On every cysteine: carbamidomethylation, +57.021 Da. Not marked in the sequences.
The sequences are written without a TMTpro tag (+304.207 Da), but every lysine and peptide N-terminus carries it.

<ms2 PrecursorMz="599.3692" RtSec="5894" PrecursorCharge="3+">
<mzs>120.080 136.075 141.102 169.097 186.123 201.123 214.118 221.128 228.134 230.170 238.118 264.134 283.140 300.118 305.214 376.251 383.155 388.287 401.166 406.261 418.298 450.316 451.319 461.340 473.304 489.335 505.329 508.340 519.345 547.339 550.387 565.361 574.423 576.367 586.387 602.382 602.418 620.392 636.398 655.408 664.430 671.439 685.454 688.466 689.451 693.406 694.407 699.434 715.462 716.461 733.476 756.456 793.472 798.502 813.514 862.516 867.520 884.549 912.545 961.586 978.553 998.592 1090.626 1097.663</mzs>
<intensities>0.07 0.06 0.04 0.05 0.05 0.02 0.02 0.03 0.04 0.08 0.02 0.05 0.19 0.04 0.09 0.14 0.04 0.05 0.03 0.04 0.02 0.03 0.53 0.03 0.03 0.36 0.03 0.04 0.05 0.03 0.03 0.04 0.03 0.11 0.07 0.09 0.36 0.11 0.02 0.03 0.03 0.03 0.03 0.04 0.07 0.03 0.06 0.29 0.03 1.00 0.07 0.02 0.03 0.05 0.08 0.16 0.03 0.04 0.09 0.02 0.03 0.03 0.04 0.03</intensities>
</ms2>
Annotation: [(451.319, "y_1 +K"), (699.434, "y_3 +TF"), (798.502, "y_4 +V"), (912.545, "y_5 +N"), (376.251, "b_1 +A"), (489.335, "b_2 +L"), (602.418, "b_3 +I"), (716.461, "b_4 +N"), (813.514, "b_5 +P"), (884.549, "b_6 +A"), (998.592, "b_7 +N"), (1097.663, "b_8 +V"), (867.520, "b_6-NH3"), (461.340, "a_2"), (574.423, "a_3"), (688.466, "a_4"), (141.102, "int(PA-CO)"), (169.097, "int(PA)"), (186.123, "int(NV-CO)"), (201.123, "int(VT)"), (214.118, "int(NV)"), (228.134, "int(IN)"), (283.140, "int(NPA)"), (120.080, "imm F"), (305.214, "tag ion")]
Candidate peptides:
1) ALINPANVTFK: confident, 99%
Monoisotopic mass: 1795.0853 Da
Bond coverage: 9 of 10
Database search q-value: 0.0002
From protein: Acyl-protein thioesterase 1 (Lypla1, P97823)
Taxon: Mus musculus
Neutral mass: 1795.086 Da
Order not fixed by the main ion series: T9-F10

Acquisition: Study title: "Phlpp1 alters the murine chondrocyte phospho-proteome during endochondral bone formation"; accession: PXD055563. Species of origin: Mus musculus. Conditions of this sample: material: chondrocytes; extract: total protein (unenriched); fraction: 10. Digestion enzyme: trypsin. The measurements were made on Orbitrap Fusion Lumos.